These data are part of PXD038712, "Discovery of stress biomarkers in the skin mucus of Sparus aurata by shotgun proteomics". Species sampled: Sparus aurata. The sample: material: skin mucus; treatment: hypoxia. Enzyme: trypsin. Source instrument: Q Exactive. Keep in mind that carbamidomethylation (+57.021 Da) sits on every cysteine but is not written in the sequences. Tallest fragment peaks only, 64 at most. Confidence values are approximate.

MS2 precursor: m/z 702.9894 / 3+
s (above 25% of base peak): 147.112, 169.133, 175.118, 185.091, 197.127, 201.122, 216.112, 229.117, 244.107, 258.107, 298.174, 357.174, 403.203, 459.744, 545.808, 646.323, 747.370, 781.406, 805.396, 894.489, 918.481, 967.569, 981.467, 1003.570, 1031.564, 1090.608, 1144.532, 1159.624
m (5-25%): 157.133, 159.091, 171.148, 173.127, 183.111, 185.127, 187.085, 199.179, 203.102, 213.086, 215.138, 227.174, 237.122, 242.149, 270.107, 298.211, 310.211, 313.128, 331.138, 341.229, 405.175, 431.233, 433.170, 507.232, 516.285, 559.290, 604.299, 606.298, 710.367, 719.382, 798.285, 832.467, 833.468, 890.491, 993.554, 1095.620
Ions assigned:
- y1 +R, 175.118
- y3 +QQ, 431.233
- y4 +Q, 559.290
- y5 +S, 646.323
- y6 +T, 747.370
- y8 +SF, 981.467
- y9 +Y, 1144.532
- b2 +GW, 244.107
- b3 +S, 331.138
- b3-H2O, 313.128
- a2, 216.112
- internal PDG, 270.107
- internal LSP, 298.174
- internal PDGY, 433.170
- Imm-W, 159.091
Top candidate: GWSLSPDGYYSFTSQQQR, probability 99%
Mods: none; Molecular formula: C94H131N25O31; Error: +1.0 ppm; Explained intensity: 25%; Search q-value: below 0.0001; From protein: 26S proteasome non-ATPase regulatory subunit 8 (PSMD8, A0A671XM59); Species: Sparus aurata; Observed mass: 2105.946 Da; Residues the ladder does not order: G1-W2, L4-Y9, S11-F12